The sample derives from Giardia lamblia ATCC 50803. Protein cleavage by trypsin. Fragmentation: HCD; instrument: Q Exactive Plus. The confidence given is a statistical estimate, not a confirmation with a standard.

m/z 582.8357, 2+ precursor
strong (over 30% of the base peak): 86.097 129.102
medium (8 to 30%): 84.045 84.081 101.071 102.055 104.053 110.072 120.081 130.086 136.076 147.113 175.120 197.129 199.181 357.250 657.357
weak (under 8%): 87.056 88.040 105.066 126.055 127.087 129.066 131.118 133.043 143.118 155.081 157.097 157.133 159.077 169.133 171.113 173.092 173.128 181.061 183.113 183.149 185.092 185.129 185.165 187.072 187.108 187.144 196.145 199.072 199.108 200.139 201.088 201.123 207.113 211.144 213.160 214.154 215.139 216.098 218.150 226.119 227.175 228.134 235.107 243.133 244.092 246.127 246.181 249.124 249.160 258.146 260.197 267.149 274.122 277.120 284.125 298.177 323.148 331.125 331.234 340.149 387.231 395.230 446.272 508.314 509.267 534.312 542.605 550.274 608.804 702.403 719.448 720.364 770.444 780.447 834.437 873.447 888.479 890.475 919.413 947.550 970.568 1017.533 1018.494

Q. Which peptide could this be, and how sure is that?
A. PPTVIPGGDLAK (very high)

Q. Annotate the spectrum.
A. 86.097 (imm(L/I)), 129.102 (y1-H2O), 147.113 (y1), 84.081 (imm(K-NH3)), 130.086 (y1-NH3), 657.357 (y7), 201.123 (y2-NH3), 534.312 (y11++), 508.314 (b5), 834.437 (b9), 298.177 (internal-PTV), 331.234 (y3), 218.150 (y2), 200.139 (y2-H2O), 88.040 (imm(D)), 770.444 (y8), 395.230 (b4), 970.568 (y10)

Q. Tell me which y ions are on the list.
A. y1, y2, y3, y7, y8, y10 and y11.

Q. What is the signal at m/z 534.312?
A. m/z 534.312 is identified as y11++, representing the last 11 residues (PTVIPGGDLAK), charge 2+.

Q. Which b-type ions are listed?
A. b4, b5 and b9.